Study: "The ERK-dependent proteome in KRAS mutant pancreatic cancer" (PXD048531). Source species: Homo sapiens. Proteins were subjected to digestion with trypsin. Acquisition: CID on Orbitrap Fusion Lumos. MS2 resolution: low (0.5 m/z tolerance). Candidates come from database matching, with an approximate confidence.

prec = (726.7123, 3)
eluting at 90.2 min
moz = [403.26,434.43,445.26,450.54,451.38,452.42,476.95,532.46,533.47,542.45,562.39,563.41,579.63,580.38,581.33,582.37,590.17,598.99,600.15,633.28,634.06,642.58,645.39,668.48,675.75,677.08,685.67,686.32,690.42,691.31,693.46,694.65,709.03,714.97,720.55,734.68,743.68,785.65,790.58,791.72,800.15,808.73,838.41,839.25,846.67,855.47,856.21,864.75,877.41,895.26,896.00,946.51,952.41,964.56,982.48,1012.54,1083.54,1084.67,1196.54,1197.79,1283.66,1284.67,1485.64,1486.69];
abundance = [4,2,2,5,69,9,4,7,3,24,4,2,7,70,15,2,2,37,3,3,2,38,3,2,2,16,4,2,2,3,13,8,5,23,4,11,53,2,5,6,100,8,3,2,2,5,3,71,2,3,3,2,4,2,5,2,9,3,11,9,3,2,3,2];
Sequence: (tmtpro)-EEQFNMLSSDLEK(tmtpro) (prob. 99%)
Modified residues: a TMTpro tag on the N-terminus and a TMTpro tag on K13; Elemental formula: C82[13C]14H154N18[15N]4O32S; Calculated monoisotopic mass: 2177.1171 Da; Intensity explained: 80%; Taxon: Homo sapiens
Marked peaks: 451.38 [y1]; 580.38 [y2]; 693.46 [y3]; 982.48 [y6]; 808.73 [y11^2+]; 691.31 [b3]; 838.41 [b4]; 952.41 [b5]; 1083.54 [b6]; 542.45 [b6^2+]; 1196.54 [b7]; 598.99 [b7^2+]; 1283.66 [b8]; 642.58 [b8^2+]; 1485.64 [b10]; 743.68 [b10^2+]; 800.15 [b11^2+]; 864.75 [b12^2+]; 562.39 [y2-18]; 964.56 [y6-18]; 633.28 [b8-18^2+]; 677.08 [b9-18^2+]; 855.47 [b12-18^2+]; 452.42 [y1 M+1]; 581.33 [y2 M+1]; 839.25 [b4 M+1]; 1084.67 [b6 M+1]; 1284.67 [b8 M+1]; 1486.69 [b10 M+1]